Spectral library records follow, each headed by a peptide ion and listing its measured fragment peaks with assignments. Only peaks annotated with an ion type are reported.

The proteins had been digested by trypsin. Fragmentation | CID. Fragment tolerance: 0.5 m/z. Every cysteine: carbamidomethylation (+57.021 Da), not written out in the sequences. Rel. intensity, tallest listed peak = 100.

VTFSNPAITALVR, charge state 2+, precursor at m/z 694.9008
330.3	3	b(3)-H2O+
387.4	3	y(3)+
421.0	3	y(8)++
458.4	6	y(4)+
477.9	5	y(9)++
531.3	12	b(5)-H2O+
549.3	11	b(5)+
550.3	1	b(5)+ isotope
559.4	27	y(5)+
560.4	5	y(5)+ isotope
672.5	2	y(6)+
700.4	2	b(7)-NH3+
743.6	5	y(7)+
744.6	1	y(7)+ isotope
812.5	3	b(8)-H2O+
813.5	5	b(8)-NH3+
814.5	1	b(8)-NH3+ isotope
830.5	3	b(8)+
840.6	100	y(8)+
841.6	28	y(8)+ isotope
954.6	12	y(9)+
955.6	4	y(9)+ isotope
1041.6	12	y(10)+
1042.6	5	y(10)+ isotope
1188.7	7	y(11)+
1189.7	3	y(11)+ isotope
Confidence: 99%